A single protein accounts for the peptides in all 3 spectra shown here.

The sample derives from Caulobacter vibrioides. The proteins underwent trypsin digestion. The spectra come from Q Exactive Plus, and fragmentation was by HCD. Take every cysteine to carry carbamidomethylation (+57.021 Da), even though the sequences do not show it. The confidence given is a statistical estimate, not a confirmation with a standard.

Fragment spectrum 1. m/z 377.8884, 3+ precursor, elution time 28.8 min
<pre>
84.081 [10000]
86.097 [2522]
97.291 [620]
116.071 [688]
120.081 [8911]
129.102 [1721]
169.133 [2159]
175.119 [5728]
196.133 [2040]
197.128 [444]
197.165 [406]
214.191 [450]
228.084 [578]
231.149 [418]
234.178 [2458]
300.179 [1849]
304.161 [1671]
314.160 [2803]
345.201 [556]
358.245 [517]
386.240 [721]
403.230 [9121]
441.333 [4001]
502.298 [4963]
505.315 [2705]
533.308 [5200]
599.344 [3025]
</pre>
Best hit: KISGFPVVER (99%)
Fragment assignments:
<pre>
84.081 [10000] imm(K-NH3)
86.097 [2522] imm(L/I)
97.291 [620] ?
116.071 [688] ?
120.081 [8911] imm(F)
129.102 [1721] ?
169.133 [2159] internal-PV-CO
175.119 [5728] y1
196.133 [2040] ?
197.128 [444] internal-PV
197.165 [406] ?
214.191 [450] a2
228.084 [578] ?
231.149 [418] ?
234.178 [2458] ?
300.179 [1849] y5²⁺
304.161 [1671] y2
314.160 [2803] ?
345.201 [556] ?
358.245 [517] a4
386.240 [721] b4
403.230 [9121] y3
441.333 [4001] ?
502.298 [4963] y4
505.315 [2705] a5
533.308 [5200] b5
599.344 [3025] ?
</pre>

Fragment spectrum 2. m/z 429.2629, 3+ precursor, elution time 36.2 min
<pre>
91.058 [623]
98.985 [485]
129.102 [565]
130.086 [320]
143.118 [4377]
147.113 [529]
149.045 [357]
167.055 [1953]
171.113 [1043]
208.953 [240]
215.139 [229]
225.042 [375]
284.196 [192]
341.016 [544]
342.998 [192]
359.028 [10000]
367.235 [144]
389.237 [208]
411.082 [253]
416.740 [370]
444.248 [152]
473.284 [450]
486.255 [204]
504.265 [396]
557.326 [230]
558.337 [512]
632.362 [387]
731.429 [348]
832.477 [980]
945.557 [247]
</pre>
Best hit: AVGLITVKDIEK (99%)
Fragment assignments:
<pre>
91.058 [623] ?
98.985 [485] ?
129.102 [565] y1-H2O
130.086 [320] y1-NH3
143.118 [4377] a2
147.113 [529] y1
149.045 [357] ?
167.055 [1953] ?
171.113 [1043] b2
208.953 [240] ?
215.139 [229] ?
225.042 [375] ?
284.196 [192] internal-GLI
341.016 [544] ?
342.998 [192] ?
359.028 [10000] ?
367.235 [144] ?
389.237 [208] y3
411.082 [253] ?
416.740 [370] y7²⁺
444.248 [152] internal-TVKD
473.284 [450] y8²⁺
486.255 [204] y4-H2O
504.265 [396] y4
557.326 [230] ?
558.337 [512] y10²⁺
632.362 [387] y5
731.429 [348] y6
832.477 [980] y7
945.557 [247] y8
</pre>

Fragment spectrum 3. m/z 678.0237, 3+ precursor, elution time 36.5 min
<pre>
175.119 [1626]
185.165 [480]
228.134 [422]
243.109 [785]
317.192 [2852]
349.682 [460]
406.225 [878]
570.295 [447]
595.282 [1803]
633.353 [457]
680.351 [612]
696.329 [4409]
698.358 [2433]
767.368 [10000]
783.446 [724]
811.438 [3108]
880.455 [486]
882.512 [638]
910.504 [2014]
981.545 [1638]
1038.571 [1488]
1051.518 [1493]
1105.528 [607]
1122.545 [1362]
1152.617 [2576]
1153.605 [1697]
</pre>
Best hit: EANRVQIVAGNIATYDAAR (99%)
Fragment assignments:
<pre>
175.119 [1626] y1
185.165 [480] ?
228.134 [422] internal-VQ
243.109 [785] internal-AGN
317.192 [2852] y3
349.682 [460] b6²⁺
406.225 [878] b7²⁺
570.295 [447] b5
595.282 [1803] y5
633.353 [457] b12²⁺
680.351 [612] b6-H2O
696.329 [4409] y6
698.358 [2433] b6
767.368 [10000] y7
783.446 [724] a7
811.438 [3108] b7
880.455 [486] y8
882.512 [638] a8
910.504 [2014] b8
981.545 [1638] b9
1038.571 [1488] b10
1051.518 [1493] y10
1105.528 [607] y11-NH3
1122.545 [1362] y11
1152.617 [2576] b11
1153.605 [1697] ?
</pre>

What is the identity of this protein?
Inosine-5'-monophosphate dehydrogenase (guaB, A0A0H3C768).

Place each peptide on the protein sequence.
KISGFPVVER (115-124), AVGLITVKDIEK (190-201), EANRVQIVAGNIATYDAAR (265-283).

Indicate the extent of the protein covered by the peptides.
That is 41 of 487 residues, so 8%.